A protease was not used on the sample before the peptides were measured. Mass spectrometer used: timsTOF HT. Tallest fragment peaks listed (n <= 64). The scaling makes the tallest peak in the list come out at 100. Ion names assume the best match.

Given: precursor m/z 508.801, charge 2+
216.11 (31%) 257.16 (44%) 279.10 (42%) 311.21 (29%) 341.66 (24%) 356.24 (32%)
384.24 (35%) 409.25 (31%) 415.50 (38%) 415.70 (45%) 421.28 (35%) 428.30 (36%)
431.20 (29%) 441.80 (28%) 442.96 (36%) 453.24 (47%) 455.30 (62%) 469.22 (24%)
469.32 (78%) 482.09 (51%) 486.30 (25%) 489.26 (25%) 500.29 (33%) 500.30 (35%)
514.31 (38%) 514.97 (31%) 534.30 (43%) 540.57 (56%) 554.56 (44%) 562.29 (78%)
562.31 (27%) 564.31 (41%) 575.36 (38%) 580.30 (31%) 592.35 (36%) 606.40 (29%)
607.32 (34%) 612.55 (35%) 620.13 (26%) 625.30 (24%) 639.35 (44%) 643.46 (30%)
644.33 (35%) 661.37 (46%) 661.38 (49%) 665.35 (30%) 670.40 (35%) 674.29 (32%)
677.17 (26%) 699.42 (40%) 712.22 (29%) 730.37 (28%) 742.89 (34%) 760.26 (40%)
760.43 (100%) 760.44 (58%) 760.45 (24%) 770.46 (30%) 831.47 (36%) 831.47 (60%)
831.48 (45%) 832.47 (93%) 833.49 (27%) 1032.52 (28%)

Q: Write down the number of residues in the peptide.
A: The peptide has 10 residues.

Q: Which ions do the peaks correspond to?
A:
ion	m/z
y5	562.31
y6	661.37
y7	760.43
y8	831.47
b3	257.16
b5	455.30
b7	699.42
y4-H2O	431.20
y6-NH3	644.33
prec-NH3++	500.29

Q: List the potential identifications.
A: GKAVVLMGKN
Confidence: 99%

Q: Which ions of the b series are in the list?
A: b3, b5 and b7.

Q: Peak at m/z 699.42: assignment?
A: m/z 699.42 is assigned as b7, that is, the first 7 residues (GKAVVLM), charge 1+.

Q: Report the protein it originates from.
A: Large ribosomal subunit protein uL10 (Rplp0, P14869), residues 49 to 58.

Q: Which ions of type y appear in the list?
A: y5, y6, y7 and y8.